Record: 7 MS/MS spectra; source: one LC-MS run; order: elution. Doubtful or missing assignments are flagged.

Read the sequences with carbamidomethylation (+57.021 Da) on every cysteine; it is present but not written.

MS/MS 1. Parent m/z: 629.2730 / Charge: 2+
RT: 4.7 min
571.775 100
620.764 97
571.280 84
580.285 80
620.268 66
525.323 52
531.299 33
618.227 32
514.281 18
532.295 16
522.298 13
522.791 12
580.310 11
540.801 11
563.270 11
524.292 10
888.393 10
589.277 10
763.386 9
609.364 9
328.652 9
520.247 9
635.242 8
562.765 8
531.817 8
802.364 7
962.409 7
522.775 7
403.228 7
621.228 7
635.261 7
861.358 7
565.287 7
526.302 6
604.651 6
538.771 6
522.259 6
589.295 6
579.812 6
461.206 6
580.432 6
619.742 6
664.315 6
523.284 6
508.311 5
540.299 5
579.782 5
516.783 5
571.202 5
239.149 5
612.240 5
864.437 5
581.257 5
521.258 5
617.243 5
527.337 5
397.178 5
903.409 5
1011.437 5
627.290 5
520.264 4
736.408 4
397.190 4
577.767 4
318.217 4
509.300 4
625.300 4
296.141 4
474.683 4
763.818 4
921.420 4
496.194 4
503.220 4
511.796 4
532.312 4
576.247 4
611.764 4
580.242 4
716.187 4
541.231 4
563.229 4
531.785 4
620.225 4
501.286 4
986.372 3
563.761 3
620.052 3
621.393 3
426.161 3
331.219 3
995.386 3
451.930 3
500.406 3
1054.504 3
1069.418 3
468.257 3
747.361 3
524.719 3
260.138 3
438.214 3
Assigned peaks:
- y(4), 496.194
- y(7) +VEH, 861.358
- y(8) +T, 962.409
- b(4), 397.178
- b(6) +VE, 625.300
- b(9) +HGS[Phospho], 986.372
- y(6)-H3PO4, 664.315
- y(7)-H3PO4, 763.386
- y(8)-H3PO4, 864.437
- y(9)-H2O(2+), 541.231
- b(9)-H3PO4, 888.393
- p-H3PO4(2+), 580.285
- p-H2O(2+), 620.268
- p-NH3(2+), 620.764
ID: SAHTVEHGS[Phospho]PR
How sure: highly likely
Chemical formula: C48H77N18O20P; Error: +1.2 ppm; Precursor neutral mass: 1256.531 Da

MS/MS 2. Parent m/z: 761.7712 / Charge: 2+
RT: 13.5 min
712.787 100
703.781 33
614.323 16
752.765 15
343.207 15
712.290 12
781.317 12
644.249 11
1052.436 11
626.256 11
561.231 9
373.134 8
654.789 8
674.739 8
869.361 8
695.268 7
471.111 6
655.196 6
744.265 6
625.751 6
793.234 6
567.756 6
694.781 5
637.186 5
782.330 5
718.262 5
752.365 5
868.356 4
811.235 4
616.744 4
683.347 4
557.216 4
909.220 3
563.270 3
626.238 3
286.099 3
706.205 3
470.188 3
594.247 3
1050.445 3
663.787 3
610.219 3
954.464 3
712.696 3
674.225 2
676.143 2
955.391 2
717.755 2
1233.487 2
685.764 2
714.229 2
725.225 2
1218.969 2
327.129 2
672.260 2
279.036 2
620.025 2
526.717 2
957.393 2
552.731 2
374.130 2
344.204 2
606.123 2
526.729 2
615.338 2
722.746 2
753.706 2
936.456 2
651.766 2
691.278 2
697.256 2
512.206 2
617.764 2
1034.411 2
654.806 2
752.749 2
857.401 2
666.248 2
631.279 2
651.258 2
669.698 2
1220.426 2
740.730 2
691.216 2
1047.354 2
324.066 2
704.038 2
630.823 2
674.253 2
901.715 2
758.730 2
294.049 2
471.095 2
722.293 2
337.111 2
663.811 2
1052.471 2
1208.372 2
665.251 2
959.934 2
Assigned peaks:
- y(3) +PAR, 343.207
- y(6) +PSS, 614.323
- y(7) +S[Phospho], 781.317
- y(8) +S, 868.356
- y(9) +S, 955.391
- y(10) +P, 1052.436
- y(10)(2+), 526.729
- y(11)(2+) +S[Phospho], 610.219
- y(12)(2+) +E, 674.739
- y(13)(2+) +S, 718.262
- b(4), 471.111
- b(6) +PS, 655.196
- b(8) +SS[Phospho], 909.220
- y(7)-H3PO4, 683.347
- y(9)-H3PO4, 857.401
- y(10)-H3PO4, 954.464
- y(10)-H2O, 1034.411
- y(11)-H3PO4(2+), 561.231
- y(12)-H3PO4(2+), 625.751
- b(3)-H2O, 286.099
- b(4)-H3PO4, 373.134
- b(5)-H3PO4, 470.188
- b(6)-H3PO4, 557.216
- b(6)-H2O, 637.186
- b(7)-H3PO4, 644.249
- b(8)-H3PO4, 811.235
- p-H3PO4(2+), 712.787
- p-H2O(2+), 752.765
ID: SSES[Phospho]PSSS[Phospho]PSSPAR
How sure: almost certain
Chemical formula: C53H89N17O31P2; Error: -7.0 ppm; Precursor neutral mass: 1521.528 Da

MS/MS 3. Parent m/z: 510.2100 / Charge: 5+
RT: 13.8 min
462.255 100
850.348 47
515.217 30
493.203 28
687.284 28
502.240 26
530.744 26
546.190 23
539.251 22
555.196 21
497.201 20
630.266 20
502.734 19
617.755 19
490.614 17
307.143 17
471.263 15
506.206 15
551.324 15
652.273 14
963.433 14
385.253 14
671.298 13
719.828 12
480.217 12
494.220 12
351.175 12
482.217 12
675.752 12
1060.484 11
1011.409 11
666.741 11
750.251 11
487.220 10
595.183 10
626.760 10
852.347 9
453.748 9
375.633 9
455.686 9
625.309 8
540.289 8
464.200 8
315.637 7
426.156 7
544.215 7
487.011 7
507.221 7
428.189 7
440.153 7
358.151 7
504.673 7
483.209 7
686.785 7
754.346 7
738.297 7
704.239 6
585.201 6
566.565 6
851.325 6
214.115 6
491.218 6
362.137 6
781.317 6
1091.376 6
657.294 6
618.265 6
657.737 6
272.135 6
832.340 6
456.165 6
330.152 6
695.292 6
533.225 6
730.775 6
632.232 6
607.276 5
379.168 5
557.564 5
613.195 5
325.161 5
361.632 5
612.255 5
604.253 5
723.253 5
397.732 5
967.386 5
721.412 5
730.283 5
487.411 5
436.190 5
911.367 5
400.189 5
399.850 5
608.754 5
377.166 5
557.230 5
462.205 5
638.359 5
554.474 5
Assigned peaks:
- y(2) +CK, 307.143
- y(3) +E, 436.190
- y(4) +G, 493.203
- y(5) +H, 630.266
- y(5)(2+), 315.637
- y(6) +G, 687.284
- y(7) +Y, 850.348
- y(8) +L, 963.433
- y(8)(2+), 482.217
- y(9) +P, 1060.484
- y(9)(2+), 530.744
- y(10)(3+) +H, 399.850
- y(12)(2+) +GS, 671.298
- y(13)(2+) +P, 719.828
- y(13)(3+), 480.217
- b(2) +RD, 272.135
- b(5) +S[Phospho]SS, 613.195
- b(6) +H, 750.251
- b(6)(2+), 375.633
- b(7)(2+) +E, 440.153
- b(8)(2+) +E, 504.673
- b(9)(2+) +T, 555.196
- b(11)(2+) +PG, 632.232
- b(12)(2+) +S, 675.752
- b(15)(3+) +HPL, 566.565
- y(5)-H2O, 612.255
- y(7)-H2O, 832.340
- b(4)-H3PO4, 428.189
- b(5)-H3PO4, 515.217
- b(5)-H2O, 595.183
- b(6)-H3PO4, 652.273
- b(7)-H3PO4, 781.317
- b(8)-H3PO4(2+), 455.686
- b(9)-H3PO4, 1011.409
- b(9)-H2O, 1091.376
- b(9)-H3PO4(2+), 506.206
- b(9)-H2O(2+), 546.190
- b(12)-H3PO4(2+), 626.760
- b(12)-H2O(2+), 666.741
- b(13)-H3PO4(2+), 695.292
- a(5), 585.201
- p-H3PO4(5+), 490.614
- int. YGH, 358.151
- int. PGSH, 379.168
- int. PLYGHG, 625.309
ID: RDS[Phospho]SSHEETPGSHPLYGHGECK
How sure: more likely than not
Alternatives: RDSS[Phospho]SHEETPGSHPLYGHGECK - less likely; RDSSS[Phospho]HEETPGSHPLYGHGECK - less likely
Precursor neutral mass: 2546.014 Da

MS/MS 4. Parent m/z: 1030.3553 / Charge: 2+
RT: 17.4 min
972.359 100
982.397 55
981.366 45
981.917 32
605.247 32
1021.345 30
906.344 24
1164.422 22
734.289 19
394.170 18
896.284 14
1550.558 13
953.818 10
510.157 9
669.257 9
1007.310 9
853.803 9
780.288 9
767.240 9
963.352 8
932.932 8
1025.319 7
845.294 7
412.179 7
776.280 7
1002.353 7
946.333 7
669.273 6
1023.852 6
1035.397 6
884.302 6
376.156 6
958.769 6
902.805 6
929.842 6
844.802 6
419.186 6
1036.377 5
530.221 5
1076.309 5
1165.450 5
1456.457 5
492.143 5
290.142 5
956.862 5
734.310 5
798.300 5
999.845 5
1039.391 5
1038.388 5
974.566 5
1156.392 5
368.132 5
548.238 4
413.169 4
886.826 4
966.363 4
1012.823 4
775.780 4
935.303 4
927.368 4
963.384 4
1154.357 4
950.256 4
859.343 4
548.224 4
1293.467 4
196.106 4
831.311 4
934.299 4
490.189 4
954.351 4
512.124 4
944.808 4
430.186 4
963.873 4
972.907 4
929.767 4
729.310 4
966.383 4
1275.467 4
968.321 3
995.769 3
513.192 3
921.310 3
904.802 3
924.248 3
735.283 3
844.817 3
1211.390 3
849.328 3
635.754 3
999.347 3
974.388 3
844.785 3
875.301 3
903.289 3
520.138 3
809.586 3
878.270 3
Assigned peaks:
- y(2) +DR, 290.142
- y(3) +E, 419.186
- y(4) +E, 548.238
- y(5) +G, 605.247
- y(6) +E, 734.289
- y(7) +D, 849.328
- y(8) +G, 906.344
- y(9) +E, 1035.397
- y(10) +E, 1164.422
- y(11) +E, 1293.467
- y(13) +PC, 1550.558
- y(13)(2+), 775.780
- y(15)(2+) +SS[Phospho], 902.805
- b(5), 510.157
- b(7) +PC, 767.240
- b(8) +E, 896.284
- b(9) +E, 1025.319
- b(10) +E, 1154.357
- b(11) +G, 1211.390
- y(4)-H2O, 530.221
- y(7)-H2O, 831.311
- y(11)-H2O, 1275.467
- y(15)-H3PO4(2+), 853.803
- y(16)-NH3(2+), 944.808
- b(5)-H3PO4, 412.179
- b(5)-H2O, 492.143
- b(7)-H3PO4, 669.273
- b(8)-H3PO4, 798.300
- b(8)-H2O, 878.270
- b(9)-H3PO4, 927.368
- b(9)-H2O, 1007.310
- p-H3PO4(2+), 981.366
- p-H2O(2+), 1021.345
- y(13)(2+) iso1, 776.280
ID: GPTSS[Phospho]PCEEEGDEGEEDR
How sure: more likely than not
Alternatives: GPTS[Phospho]SPCEEEGDEGEEDR - less likely
Precursor neutral mass: 2058.696 Da

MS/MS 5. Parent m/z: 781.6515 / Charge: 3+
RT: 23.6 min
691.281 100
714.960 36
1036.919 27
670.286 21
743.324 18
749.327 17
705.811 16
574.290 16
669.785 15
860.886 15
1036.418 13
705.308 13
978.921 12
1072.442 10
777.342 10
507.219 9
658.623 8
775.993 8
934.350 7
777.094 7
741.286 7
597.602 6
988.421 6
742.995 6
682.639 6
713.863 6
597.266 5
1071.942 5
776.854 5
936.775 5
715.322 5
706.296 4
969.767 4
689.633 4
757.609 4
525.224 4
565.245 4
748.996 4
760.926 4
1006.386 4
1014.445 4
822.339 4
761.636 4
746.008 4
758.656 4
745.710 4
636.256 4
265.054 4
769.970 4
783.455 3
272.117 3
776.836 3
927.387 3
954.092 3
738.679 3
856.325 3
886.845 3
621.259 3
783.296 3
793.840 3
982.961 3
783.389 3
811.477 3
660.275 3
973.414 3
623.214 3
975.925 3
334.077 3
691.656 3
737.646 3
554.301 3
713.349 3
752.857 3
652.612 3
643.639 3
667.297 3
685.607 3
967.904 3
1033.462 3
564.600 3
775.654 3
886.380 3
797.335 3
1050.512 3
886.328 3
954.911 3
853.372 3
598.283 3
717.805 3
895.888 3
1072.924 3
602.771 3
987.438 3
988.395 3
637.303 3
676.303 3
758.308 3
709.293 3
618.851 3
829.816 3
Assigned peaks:
- y(6), 574.290
- y(7) +S[Phospho], 741.286
- y(8) +D, 856.325
- y(12)(2+), 621.259
- y(13)(2+) +P, 669.785
- y(14)(2+) +A, 705.308
- y(17)(2+) +PDV, 860.886
- y(20)(2+) +PSS[Phospho], 1036.418
- y(20)(3+), 691.281
- y(21)(2+) +A, 1071.942
- y(21)(3+), 714.960
- b(6), 623.214
- b(9) +PDV, 934.350
- y(20)-H3PO4(2+), 987.438
- b(6)-H3PO4, 525.224
- b(16)-H3PO4(2+), 752.857
- p-H3PO4(3+), 748.996
- p-H2O(3+), 775.654
- p-NH3(3+), 775.993
- y(13)(2+) iso1, 670.286
- y(14)(2+) iso1, 705.811
- y(20)(2+) iso1, 1036.919
- y(21)(2+) iso1, 1072.442
ID: AEAPSS[Phospho]PDVAPAGKEDS[Phospho]PSASGR
How sure: more likely than not
Alternatives: AEAPS[Phospho]SPDVAPAGKEDS[Phospho]PSASGR - less likely
Precursor neutral mass: 2341.933 Da

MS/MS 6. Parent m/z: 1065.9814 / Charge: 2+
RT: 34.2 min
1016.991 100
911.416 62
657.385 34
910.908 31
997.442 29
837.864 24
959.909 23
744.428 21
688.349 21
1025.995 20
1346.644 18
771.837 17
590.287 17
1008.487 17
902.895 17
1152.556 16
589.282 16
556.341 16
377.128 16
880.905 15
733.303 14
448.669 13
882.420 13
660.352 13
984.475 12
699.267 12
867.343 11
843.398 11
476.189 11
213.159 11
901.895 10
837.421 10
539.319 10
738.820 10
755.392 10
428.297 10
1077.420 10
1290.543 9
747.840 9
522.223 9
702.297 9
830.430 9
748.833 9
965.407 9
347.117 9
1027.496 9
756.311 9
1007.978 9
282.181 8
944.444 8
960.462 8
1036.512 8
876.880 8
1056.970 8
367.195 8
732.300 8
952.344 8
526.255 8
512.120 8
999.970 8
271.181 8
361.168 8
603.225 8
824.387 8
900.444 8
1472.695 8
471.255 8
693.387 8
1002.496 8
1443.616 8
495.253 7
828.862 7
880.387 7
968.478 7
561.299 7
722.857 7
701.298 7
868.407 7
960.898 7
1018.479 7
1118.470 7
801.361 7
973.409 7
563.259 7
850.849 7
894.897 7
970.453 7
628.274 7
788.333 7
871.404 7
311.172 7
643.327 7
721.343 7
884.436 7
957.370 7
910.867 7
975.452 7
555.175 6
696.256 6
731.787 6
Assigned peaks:
- y(4), 526.255
- y(12), 1443.616
- y(13)(2+) +V, 771.837
- y(17)(2+), 959.909
- b(2) +IV, 213.159
- b(6), 589.282
- b(7) +V, 688.349
- b(9) +GH, 882.420
- b(10) +D, 997.442
- y(5)-H3PO4, 556.341
- y(6)-H3PO4, 657.385
- y(7)-H3PO4, 744.428
- y(7)-H2O, 824.387
- y(9)-H3PO4, 1036.512
- y(13)-H3PO4(2+), 722.857
- y(17)-H3PO4(2+), 910.908
- y(18)-H3PO4(2+), 960.462
- b(3)-H2O, 282.181
- b(16)-H3PO4(2+), 837.864
- a(7), 660.352
- p-H3PO4(2+), 1016.991
- p-H2O(2+), 1056.970
- int. VSSS, 361.168
- int. SSSD, 377.128
- y(17)-H3PO4(2+) iso1, 911.416
ID: IVSSSDVGHDEYSTQS[Phospho]LVK
How sure: highly likely
Chemical formula: C87H140N23O37P; Error: -1.7 ppm; Precursor neutral mass: 2129.948 Da

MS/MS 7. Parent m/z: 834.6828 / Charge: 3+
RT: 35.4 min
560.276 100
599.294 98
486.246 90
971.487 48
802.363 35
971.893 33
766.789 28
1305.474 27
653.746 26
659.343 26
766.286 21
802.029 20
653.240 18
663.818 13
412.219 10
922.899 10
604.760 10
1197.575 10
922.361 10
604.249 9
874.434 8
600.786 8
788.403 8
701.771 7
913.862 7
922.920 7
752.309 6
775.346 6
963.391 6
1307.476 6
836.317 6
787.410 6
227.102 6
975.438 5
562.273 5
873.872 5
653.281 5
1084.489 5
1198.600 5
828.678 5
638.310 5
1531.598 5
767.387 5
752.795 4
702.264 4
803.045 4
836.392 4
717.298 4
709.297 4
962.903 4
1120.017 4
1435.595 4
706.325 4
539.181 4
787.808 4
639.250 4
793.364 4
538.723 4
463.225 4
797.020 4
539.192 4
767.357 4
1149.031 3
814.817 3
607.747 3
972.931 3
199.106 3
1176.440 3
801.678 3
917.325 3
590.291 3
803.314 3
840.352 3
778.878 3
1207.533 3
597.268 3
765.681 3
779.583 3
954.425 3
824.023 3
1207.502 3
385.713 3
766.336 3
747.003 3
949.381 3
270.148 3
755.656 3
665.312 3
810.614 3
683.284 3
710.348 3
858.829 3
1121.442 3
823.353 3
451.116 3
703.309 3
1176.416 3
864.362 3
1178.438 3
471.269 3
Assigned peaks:
- y(5), 463.225
- y(6) +P, 560.276
- y(7) +V, 659.343
- y(8) +Q, 787.410
- y(9) +S, 874.434
- y(10) +P, 971.487
- y(10)(2+), 486.246
- y(12) +PE, 1197.575
- y(12)(2+), 599.294
- y(13)(2+) +E, 663.818
- y(15)(2+) +CV, 793.364
- b(4), 451.116
- b(8), 917.325
- b(9)(2+) +C, 539.192
- b(10) +V, 1176.440
- b(11) +E, 1305.474
- b(11)(2+), 653.240
- b(12)(2+) +P, 701.771
- b(13)(2+) +E, 766.286
- b(14)(2+) +P, 814.817
- b(16)(2+) +SQ, 922.361
- b(17)(2+) +V, 971.893
- y(12)-H2O(2+), 590.291
- b(11)-H3PO4, 1207.502
- b(11)-H3PO4(2+), 604.249
- b(13)-H3PO4(2+), 717.298
- b(16)-NH3(2+), 913.862
- b(17)-H3PO4(2+), 922.899
- b(17)-H2O(2+), 962.903
- b(17)-NH3(2+), 963.391
- p-H3PO4(3+), 802.029
- p-H2O(3+), 828.678
- int. EP-CO, 199.106
- int. EP, 227.102
- int. PSQV, 412.219
- int. PEPSQV, 638.310
- b(11)(2+) iso1, 653.746
- b(13)(2+) iso1, 766.789
- p-H3PO4(3+) iso1, 802.363
ID: S[Phospho]PADELSHCVEPEPSQVPGGSSR
How sure: highly likely
Chemical formula: C99H157N30O42PS; Error: -10.6 ppm; Precursor neutral mass: 2501.027 Da

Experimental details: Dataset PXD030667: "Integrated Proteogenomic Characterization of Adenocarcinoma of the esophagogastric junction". This one is from Homo sapiens. Protein digestion was performed with trypsin. The peptides were measured on autoflex.